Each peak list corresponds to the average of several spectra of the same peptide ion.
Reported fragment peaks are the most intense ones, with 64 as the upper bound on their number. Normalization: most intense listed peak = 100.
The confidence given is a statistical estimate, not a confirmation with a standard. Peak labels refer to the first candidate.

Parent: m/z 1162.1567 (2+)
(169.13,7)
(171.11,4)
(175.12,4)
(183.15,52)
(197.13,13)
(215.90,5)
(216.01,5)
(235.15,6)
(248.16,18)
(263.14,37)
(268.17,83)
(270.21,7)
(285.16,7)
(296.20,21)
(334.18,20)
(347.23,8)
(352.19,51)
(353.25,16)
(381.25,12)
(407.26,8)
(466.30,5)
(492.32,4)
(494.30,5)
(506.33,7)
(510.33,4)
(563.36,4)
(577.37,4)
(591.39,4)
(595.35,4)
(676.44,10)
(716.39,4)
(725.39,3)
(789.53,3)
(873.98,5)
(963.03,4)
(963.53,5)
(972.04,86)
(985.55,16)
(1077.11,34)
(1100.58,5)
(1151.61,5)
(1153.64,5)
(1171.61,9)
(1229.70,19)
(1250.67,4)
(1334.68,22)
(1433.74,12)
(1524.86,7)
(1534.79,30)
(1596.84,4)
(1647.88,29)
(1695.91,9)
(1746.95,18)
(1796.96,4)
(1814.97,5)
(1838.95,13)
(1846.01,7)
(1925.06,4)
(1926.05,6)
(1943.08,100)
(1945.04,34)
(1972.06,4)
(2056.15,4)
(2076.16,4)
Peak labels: y2+ +TK (248.16), y3+ +V (347.23), y4+ +F (494.30), y5+ +T (595.35), y8+ +RSF (985.55), y9+ +D (1100.58), y10+ +A (1171.61), y11+ +Y (1334.68), y12+ +V (1433.74), y13+ +T (1534.79), y14+ +I (1647.88), y15+ +V (1746.95), y15++ (873.98), y16+ +V (1846.01), y17+ +P (1943.08), y17++ (972.04), y18+ +I (2056.15), y19++ +P (1077.11), b2+ +GL (171.11), b3+ +P (268.17), b4+ +I (381.25), b6+ +PV (577.37), b7+ +V (676.44), b8+ +I (789.53), b19+ (2076.16), y6-NH3+ (725.39), y17-H2O+ (1925.06), y17-NH3+ (1926.05), y17-H2O++ (963.03), y17-NH3++ (963.53), a4+ (353.25), precursor-NH3++ (1153.64), internal PV-CO (169.13), internal PV (197.13), internal VY-CO (235.15), internal VY (263.14), internal PVV (296.20), internal VYA (334.18), internal PIPV (407.26), internal PIPVV (506.33), internal PVVIT (510.33)
Leading candidate: GLPIPVVITVYADRSFTFVTK
Reliability: very strong, 99%
Alternatives: none
Monoisotopic mass: 2322.2988 Da | Protein match: Large ribosomal subunit protein uL11 (rplK, P0A7J7) | Position in protein: 52-72 | Organism: Escherichia coli | Order taken from the database: G1-L2, R14-F16, T20-K21

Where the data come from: The sample material stems from Escherichia coli. Fragmentation was done with HCD.